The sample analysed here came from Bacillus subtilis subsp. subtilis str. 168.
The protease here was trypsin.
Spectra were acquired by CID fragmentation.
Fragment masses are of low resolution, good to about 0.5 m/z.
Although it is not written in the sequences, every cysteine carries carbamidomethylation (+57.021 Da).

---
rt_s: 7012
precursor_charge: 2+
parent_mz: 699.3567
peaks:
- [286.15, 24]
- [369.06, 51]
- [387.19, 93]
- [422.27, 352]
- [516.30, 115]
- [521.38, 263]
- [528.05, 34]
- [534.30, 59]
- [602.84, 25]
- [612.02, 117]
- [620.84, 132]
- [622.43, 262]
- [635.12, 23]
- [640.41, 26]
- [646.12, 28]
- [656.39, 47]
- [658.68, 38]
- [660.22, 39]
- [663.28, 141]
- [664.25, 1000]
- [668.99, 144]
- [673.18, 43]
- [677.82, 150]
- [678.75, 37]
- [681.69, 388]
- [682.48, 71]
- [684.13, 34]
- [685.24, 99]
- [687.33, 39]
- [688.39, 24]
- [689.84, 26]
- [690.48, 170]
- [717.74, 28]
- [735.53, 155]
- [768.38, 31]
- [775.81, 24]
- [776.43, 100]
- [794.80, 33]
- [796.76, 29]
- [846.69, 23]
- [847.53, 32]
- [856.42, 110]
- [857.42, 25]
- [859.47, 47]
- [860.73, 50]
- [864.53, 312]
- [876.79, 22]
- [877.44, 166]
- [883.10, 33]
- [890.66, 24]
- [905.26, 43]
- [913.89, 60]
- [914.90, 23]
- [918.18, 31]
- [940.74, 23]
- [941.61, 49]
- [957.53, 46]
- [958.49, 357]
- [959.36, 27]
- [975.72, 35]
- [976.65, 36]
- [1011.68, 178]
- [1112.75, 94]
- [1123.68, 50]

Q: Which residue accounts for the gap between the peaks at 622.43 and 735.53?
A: The residue matching the gap of 113.10 is leucine or isoleucine (L/I), residue mass 113.08.

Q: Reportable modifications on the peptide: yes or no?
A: Yes (carbamylation on the N-terminus).

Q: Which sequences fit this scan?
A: [Carbamyl]-NQTFELTVFQK (confidence 0.90)

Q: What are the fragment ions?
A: b8-H2O at 958.49 | y3 at 422.27 | y7 at 864.53 | y4 at 521.38 | y5 at 622.43 | y8 at 1011.68 | parent-H2O++ at 690.48 | b7 at 877.44 | y6 at 735.53 | b5 at 663.28 | y10++ at 620.84 | y10-H2O++ at 612.02 | b4-H2O at 516.30 | b6 at 776.43 | y9 at 1112.75 | b3 at 387.19 | b4 at 534.30 | b9 at 1123.68 | b7-H2O at 859.47 | b8 at 976.65 | y7-NH3 at 847.53 | b8-H2O 13C at 959.36 | b2 at 286.15

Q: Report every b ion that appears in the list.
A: b2, b3, b4, b5, b6, b7, b8 and b9.

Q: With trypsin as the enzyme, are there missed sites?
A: Count: 0.

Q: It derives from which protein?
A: Uncharacterized protein YkuJ (ykuJ, O34588), residues 45 to 55.